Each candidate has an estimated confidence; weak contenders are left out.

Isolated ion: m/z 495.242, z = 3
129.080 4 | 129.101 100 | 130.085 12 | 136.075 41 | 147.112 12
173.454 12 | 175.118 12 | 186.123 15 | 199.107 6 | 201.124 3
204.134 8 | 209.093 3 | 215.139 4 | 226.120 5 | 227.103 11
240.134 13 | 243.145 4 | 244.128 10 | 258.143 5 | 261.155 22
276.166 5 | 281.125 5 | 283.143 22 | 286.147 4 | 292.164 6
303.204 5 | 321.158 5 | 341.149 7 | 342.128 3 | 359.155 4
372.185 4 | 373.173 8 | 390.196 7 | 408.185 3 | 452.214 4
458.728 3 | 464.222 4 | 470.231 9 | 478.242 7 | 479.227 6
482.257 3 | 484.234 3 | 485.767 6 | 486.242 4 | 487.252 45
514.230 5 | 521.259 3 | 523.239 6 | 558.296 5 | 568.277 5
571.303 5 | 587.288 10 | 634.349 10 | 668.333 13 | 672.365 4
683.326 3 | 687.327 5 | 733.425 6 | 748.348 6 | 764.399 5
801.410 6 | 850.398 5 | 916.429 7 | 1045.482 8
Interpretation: FYKEN[+0.9840]EGKPENK (confidence 99%)
Modified residues: deamidation on N5
Formula: C66H98N16O23
Calculated mass: 1482.6991 Da
Bond coverage: 9 of 11
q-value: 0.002
Taxon: Mus musculus
Order taken from the database: F1-Y2, G7-K8
Marked peaks: 147.112 y1 +K, 261.155 y2 +N, 390.196 y3 +E, 487.252 y4 +P, 244.128 y4++, 672.365 y6 +GK, 801.410 y7 +E, 916.429 y8 +N[+0.9840], 458.728 y8++, 1045.482 y9 +E, 523.239 y9++, 587.288 y10++ +K, 568.277 b4, 129.101 y1-H2O, 130.085 y1-NH3, 243.145 y2-H2O, 372.185 y3-H2O, 373.173 y3-NH3, 470.231 y4-NH3, 514.230 y9-H2O++, 283.143 a2, 186.123 internal-GK, 199.107 internal-PE-CO, 209.093 internal-PE-H2O, 227.103 internal-PE, 240.134 internal-KE-H2O, 258.143 internal-KE, 292.164 internal-YK, 136.075 Imm-Y

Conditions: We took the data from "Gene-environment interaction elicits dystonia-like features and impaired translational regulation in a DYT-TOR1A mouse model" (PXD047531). Taxonomy: Mus musculus. Proteins were digested with trypsin. The mass spectrometer used was Orbitrap Fusion, with HCD as the fragmentation method.